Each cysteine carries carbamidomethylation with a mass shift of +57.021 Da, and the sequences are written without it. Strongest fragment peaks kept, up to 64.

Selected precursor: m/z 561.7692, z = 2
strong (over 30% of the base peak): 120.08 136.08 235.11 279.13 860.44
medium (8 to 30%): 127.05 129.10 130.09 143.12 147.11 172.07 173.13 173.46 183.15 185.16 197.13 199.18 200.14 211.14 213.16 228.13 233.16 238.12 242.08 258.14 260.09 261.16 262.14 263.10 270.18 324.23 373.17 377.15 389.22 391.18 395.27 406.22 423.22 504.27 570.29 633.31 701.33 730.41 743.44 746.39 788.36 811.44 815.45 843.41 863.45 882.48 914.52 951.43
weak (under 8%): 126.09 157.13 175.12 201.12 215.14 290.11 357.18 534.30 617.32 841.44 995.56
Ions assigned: imm(F) 120.08; y1-H2O 129.10; y1-NH3 130.09; y1 147.11; a2 235.11; y2 262.14; b2 263.10; internal NLE 357.18; y3-H2O 373.17; b3 377.15; y3 391.18; y4 504.27; y5 633.31; y6 746.39; y7-NH3 843.41; y7 860.44
Peptide matches: {"DFNLEIEDK": "99%"}
Mods: none
Molecular formula: C49H75N11O19
Mass error: -0.2 ppm
Explained intensity: 39%
Bond coverage: 7 of 8
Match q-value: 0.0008
Likely also present: GNYSMFFEK [z=2] - b2 172.07; y3 423.22; y4 570.29; y5 701.33; y6 788.36; y7 951.43

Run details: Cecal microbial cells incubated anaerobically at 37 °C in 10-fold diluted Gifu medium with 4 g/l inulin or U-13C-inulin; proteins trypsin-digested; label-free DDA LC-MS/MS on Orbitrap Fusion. Cleaved with trypsin. Recorded with HCD fragmentation (instrument: Orbitrap Fusion).